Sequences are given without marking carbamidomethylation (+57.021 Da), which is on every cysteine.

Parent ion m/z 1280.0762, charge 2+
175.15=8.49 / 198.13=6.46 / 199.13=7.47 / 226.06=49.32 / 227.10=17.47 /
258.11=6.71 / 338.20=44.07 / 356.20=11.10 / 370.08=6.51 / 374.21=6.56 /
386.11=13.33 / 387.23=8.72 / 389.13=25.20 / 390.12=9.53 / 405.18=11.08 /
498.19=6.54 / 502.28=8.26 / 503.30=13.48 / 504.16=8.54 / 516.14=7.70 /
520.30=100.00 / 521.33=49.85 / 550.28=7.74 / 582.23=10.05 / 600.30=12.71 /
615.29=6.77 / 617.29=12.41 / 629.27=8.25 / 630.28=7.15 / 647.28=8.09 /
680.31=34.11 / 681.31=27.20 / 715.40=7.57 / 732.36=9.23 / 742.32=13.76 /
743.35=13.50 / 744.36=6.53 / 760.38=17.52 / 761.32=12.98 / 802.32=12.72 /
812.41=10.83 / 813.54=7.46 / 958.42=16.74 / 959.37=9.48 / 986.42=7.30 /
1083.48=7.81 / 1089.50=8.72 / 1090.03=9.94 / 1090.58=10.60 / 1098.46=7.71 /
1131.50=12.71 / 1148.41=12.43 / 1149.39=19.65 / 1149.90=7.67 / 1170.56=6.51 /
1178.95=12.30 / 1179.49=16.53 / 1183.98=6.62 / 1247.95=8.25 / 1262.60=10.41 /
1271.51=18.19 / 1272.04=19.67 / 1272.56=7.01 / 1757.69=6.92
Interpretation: SDQSRLDSELKNMQDMVEDYR (highly likely, 90%)
Calculated mass: 2558.1377 Da
Error: +0.1 ppm
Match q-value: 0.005
From protein: Keratin, type II cytoskeletal 1 (KRT1, P04264)
Protein's organism: Homo sapiens
Observed mass: 2558.138 Da
Residues whose order the peaks leave open: S1-D2, Q3-D7, S8-L10, K11-D15, M16-V17, E18-D19, Y20-R21
Explained peaks: y1 or a2 at 175.15, y2 at 338.20, y4 at 582.23, b7 at 802.32, y6 at 812.41, b10 at 1131.50, y19²⁺ at 1179.49, y14 at 1757.69

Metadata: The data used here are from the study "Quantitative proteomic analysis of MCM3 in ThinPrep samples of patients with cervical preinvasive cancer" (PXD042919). Origin (species): Homo sapiens. Experimental condition: material: cervical cytology cells (ThinPrep liquid-based sample); method: Orbitrap Fusion, DDA. Cleavage enzyme: trypsin. Expect fragment mass errors of up to 0.5 m/z.